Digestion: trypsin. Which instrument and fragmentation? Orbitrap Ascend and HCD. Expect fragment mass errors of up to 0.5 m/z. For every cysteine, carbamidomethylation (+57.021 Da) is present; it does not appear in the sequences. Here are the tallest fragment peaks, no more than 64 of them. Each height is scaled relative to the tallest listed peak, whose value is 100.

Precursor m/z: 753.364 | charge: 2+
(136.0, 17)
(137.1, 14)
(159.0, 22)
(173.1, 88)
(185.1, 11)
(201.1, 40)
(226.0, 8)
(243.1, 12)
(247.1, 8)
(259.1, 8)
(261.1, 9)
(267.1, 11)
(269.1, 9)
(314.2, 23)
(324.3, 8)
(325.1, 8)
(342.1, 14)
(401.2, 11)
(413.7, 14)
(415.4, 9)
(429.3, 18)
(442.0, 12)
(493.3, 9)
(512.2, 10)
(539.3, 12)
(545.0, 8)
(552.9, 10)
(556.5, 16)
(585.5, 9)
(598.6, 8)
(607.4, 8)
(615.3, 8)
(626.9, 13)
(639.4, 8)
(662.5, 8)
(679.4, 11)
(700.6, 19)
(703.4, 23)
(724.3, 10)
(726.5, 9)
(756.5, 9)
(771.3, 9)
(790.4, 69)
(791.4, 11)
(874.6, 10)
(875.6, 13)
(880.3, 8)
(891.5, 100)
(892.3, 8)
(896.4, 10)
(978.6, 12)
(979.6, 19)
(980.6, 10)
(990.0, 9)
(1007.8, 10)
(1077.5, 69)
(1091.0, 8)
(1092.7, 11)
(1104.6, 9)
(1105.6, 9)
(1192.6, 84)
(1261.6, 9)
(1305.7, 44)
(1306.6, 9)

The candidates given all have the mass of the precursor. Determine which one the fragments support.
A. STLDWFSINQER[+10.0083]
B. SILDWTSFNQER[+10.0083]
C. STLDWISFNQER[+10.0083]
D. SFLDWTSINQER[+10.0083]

B - SILDWTSFNQER[+10.0083]. The b and y ions that match come to 7 for A, 14 for B, 8 for C and 7 for D.

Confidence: 99%
Interpreted peaks: 185.1 y1 | 703.4 y5 | 790.4 y6 | 891.5 y7 | 1077.5 y8 | 1192.6 y9 | 1305.7 y10 | 201.1 b2 | 429.3 b4 | 615.3 b5 | 173.1 a2 | 401.2 a4 | 314.2 y2 or b3 | 539.3 y4-17 or y8^2 | 159.0 imm(W) | 791.4 y6 13C | 892.3 y7 13C | 1306.6 y10 13C